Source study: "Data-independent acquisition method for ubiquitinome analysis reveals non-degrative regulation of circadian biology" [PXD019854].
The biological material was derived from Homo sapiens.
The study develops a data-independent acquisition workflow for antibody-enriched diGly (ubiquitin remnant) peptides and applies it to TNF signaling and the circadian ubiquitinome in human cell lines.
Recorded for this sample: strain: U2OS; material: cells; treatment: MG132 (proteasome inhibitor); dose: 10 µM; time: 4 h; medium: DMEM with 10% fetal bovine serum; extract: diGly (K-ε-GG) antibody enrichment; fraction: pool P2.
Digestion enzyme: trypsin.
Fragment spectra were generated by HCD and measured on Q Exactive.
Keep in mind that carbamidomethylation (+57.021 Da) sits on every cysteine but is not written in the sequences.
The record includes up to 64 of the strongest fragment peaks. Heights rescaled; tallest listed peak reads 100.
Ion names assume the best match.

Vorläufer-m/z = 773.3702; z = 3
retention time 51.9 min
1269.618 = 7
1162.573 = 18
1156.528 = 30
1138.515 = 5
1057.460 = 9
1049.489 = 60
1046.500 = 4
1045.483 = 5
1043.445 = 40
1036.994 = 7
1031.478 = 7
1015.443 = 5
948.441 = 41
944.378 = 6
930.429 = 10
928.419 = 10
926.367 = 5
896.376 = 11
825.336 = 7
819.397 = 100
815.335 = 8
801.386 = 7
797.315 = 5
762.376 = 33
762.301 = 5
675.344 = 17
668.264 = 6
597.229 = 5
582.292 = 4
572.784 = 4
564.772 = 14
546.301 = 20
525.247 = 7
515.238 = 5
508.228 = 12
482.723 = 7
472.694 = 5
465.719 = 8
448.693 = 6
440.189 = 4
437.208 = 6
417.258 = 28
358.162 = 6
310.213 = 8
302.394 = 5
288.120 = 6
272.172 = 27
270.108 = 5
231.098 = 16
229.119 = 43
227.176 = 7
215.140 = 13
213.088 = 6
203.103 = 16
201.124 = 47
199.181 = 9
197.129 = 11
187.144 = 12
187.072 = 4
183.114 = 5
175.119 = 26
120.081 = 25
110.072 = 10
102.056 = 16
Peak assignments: 175.119 y1 | 417.258 y2 | 546.301 y3 | 675.344 y4 | 762.376 y5 | 819.397 y6 | 948.441 y7 | 1049.489 y8 | 525.247 y8^2+ | 1162.573 y9 | 229.119 b2 | 825.336 b8 | 896.376 b9 | 448.693 b9^2+ | 1043.445 b10 | 1156.528 b11 | 1269.618 b12 | 801.386 y6-H2O | 930.429 y7-H2O | 465.719 y7-H2O^2+ | 1031.478 y8-H2O | 572.784 y9-H2O^2+ | 1138.515 b11-H2O | 201.124 a2 | 1015.443 a10 | 187.072 int. EG | 187.144 int. LT-CO | 197.129 int. LT-H2O | 199.181 int. LL-CO | 203.103 int. TE-CO | 213.088 int. TE-H2O | 215.140 int. LT | 227.176 int. LL | 231.098 int. TE | 270.108 int. EGT-H2O | 288.120 int. EGT | 102.056 immonium E | 110.072 immonium H | 120.081 immonium F
Best candidate: VEGTDGHEAFLLTEGSEEK[GG]R
Confidence in the match: high, 99%
Explained intensity: 80%; Cleavages seen: 13 of 19; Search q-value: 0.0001; From protein: Mitofusin-2 (MFN2, O95140); Protein positions: 136-155; Organism: Homo sapiens